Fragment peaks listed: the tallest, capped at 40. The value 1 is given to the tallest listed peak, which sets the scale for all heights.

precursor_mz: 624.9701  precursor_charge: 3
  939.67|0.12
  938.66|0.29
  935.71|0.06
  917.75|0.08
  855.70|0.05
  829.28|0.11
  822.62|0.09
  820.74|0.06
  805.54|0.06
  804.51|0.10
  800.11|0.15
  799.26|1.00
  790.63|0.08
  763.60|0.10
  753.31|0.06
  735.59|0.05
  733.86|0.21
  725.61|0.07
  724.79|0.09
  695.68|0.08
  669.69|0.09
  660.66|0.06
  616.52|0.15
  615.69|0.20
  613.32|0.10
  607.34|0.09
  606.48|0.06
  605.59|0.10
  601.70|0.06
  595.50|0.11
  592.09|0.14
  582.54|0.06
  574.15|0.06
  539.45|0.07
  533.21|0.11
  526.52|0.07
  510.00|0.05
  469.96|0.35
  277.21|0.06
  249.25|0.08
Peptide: YLMQQASIPSSGHYYK [confident, 99%]
Mods: none
Theoretical neutral mass: 1871.8876 Da
Error: +0.5 ppm
Explained intensity: 55%
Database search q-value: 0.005
Protein: Ammonium transporter (SELMODRAFT_150679, D8RR82)
Protein positions: 102-117
Species: Selaginella moellendorffii
Neutral mass: 1871.888 Da
Fragment ions:
  939.67|0.12 [y8+i]
  938.66|0.29 [y8]
  935.71|0.06 [none]
  917.75|0.08 [none]
  855.70|0.05 [none]
  829.28|0.11 [none]
  822.62|0.09 [b7]
  820.74|0.06 [none]
  805.54|0.06 [b7-H2O+i]
  804.51|0.10 [b7-H2O]
  800.11|0.15 [none]
  799.26|1.00 [y14(2+)]
  790.63|0.08 [none]
  763.60|0.10 [none]
  753.31|0.06 [none]
  735.59|0.05 [none]
  733.86|0.21 [y13(2+)]
  725.61|0.07 [none]
  724.79|0.09 [none]
  695.68|0.08 [none]
  669.69|0.09 [y12(2+)]
  660.66|0.06 [none]
  616.52|0.15 [none]
  615.69|0.20 [none]
  613.32|0.10 [none]
  607.34|0.09 [none]
  606.48|0.06 [none]
  605.59|0.10 [y11(2+)]
  601.70|0.06 [none]
  595.50|0.11 [none]
  592.09|0.14 [none]
  582.54|0.06 [none]
  574.15|0.06 [none]
  539.45|0.07 [none]
  533.21|0.11 [y14(3+)]
  526.52|0.07 [y9(2+)]
  510.00|0.05 [none]
  469.96|0.35 [y8(2+)]
  277.21|0.06 [b2]
  249.25|0.08 [a2]

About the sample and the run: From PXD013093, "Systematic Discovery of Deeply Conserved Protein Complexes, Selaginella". Source organism: Selaginella moellendorffii. Sample details: run type: fraction series; material: green tissue; extract: native protein extract, size exclusion chromatography; fraction: SEC fraction 04. Protease for the digest: trypsin. What were the spectra measured on? Orbitrap Fusion Lumos. Fragment masses are of low resolution, good to about 0.5 m/z.